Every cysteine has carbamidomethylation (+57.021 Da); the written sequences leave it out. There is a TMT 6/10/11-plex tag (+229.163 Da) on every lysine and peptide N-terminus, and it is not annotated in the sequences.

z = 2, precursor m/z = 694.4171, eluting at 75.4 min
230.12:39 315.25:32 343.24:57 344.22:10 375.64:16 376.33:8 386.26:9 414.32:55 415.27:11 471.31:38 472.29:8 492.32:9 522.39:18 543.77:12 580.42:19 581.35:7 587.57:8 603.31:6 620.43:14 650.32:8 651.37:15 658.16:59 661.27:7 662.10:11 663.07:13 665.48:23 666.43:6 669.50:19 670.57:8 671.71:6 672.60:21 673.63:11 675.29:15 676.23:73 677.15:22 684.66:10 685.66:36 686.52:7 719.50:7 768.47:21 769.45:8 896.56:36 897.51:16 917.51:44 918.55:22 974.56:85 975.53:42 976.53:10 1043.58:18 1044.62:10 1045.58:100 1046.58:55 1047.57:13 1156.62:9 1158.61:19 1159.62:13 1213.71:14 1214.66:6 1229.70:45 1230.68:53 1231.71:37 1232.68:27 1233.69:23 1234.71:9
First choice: LAGPTVQFLGR - 99%
Theoretical neutral mass: 1386.8186 Da
Error: +0.7 ppm
Share of listed intensity explained: 54%
Cleavages seen: 9 of 10
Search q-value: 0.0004
Taxon: Synechococcus elongatus
Observed mass: 1386.820 Da
Order not shown by the fragments: P4-T5
What each peak is:
230.12 39 ?
315.25 32 a1
343.24 57 b1
344.22 10 ?
375.64 16 ?
376.33 8 ?
386.26 9 a2
414.32 55 b2
415.27 11 b2 M+1
471.31 38 b3
472.29 8 b3 M+1
492.32 9 y4
522.39 18 ?
543.77 12 ?
580.42 19 ?
581.35 7 ?
587.57 8 ?
603.31 6 y5-NH3
620.43 14 y5
650.32 8 ?
651.37 15 b5-H2O
658.16 59 ?
661.27 7 ?
662.10 11 ?
663.07 13 ?
665.48 23 ?
666.43 6 ?
669.50 19 b5
670.57 8 b5 M+1
671.71 6 ?
672.60 21 ?
673.63 11 ?
675.29 15 ?
676.23 73 ?
677.15 22 ?
684.66 10 ?
685.66 36 p-H2O²⁺
686.52 7 ?
719.50 7 y6
768.47 21 b6
769.45 8 b6 M+1
896.56 36 b7
897.51 16 b7 M+1
917.51 44 y8
918.55 22 y8 M+1
974.56 85 y9
975.53 42 y9 M+1
976.53 10 ?
1043.58 18 b8
1044.62 10 b8 M+1
1045.58 100 y10
1046.58 55 y10 M+1
1047.57 13 ?
1156.62 9 b9
1158.61 19 ?
1159.62 13 ?
1213.71 14 b10
1214.66 6 b10 M+1
1229.70 45 ?
1230.68 53 ?
1231.71 37 ?
1232.68 27 ?
1233.69 23 ?
1234.71 9 ?

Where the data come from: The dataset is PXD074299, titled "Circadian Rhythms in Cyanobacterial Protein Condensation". Derived from Synechococcus elongatus PCC 7942 = FACHB-805. Protease used: trypsin. Fragmentation: CID; instrument: Orbitrap Fusion Lumos. MS2 resolution: low (0.5 m/z tolerance).